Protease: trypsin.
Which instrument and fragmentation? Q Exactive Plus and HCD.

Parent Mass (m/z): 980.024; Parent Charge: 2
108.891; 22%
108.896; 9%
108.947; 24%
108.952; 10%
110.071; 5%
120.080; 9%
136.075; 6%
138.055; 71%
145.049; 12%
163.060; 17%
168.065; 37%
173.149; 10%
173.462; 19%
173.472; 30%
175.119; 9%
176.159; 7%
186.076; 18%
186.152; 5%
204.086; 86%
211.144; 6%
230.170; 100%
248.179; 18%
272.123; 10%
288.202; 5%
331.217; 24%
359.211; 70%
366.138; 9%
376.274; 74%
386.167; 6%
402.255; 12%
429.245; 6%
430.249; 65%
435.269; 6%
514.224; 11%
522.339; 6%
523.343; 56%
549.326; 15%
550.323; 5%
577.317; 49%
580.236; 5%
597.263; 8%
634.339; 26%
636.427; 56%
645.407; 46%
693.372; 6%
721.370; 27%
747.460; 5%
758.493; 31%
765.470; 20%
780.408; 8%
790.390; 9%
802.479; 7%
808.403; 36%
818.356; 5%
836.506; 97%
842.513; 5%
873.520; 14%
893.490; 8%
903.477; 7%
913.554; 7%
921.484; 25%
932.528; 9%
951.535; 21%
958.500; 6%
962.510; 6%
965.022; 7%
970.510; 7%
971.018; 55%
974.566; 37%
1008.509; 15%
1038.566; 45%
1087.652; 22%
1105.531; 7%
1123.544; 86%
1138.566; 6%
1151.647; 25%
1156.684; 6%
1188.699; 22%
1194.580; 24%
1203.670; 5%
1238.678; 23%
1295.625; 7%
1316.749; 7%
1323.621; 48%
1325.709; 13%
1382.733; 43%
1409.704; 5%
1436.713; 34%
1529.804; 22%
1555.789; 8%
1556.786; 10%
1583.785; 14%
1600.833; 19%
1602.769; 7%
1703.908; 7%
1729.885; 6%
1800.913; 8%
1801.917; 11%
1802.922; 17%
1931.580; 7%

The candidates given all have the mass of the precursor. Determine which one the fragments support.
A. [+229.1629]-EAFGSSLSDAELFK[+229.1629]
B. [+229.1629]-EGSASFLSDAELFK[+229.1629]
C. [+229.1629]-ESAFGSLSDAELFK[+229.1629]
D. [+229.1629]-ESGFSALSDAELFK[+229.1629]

Answer: A ([+229.1629]-EAFGSSLSDAELFK[+229.1629]). The number of matched b and y ions is 26 for A, 19 for B, 20 for C and 18 for D.

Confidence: confident
Fragment ions:
imm(F)	120.08
intact tag	230.17
a1+	331.22
b1+	359.21
y1+	376.27
a2+	402.26
b2+	430.25
y2+	523.34
a3+	549.33
b3+	577.32
b4+	634.34
y3+	636.43
a5+	693.37
b5+	721.37
y4-H2O+	747.46
y4+	765.47
a6+	780.41
b6-H2O+	790.39
b6+	808.40
y5+	836.51
a7+	893.49
b7-H2O+	903.48
b7+	921.48
y6+	951.54
p-H2O++	971.02
b8+	1008.51
y7+	1038.57
b9-H2O+	1105.53
b9+	1123.54
y8+	1151.65
b10+	1194.58
y9+	1238.68
a11+	1295.63
b11+	1323.62
y10+	1325.71
y11+	1382.73
b12+	1436.71
y12+	1529.80
a13+	1555.79
a13+ 13C	1556.79
b13+	1583.79
y13+	1600.83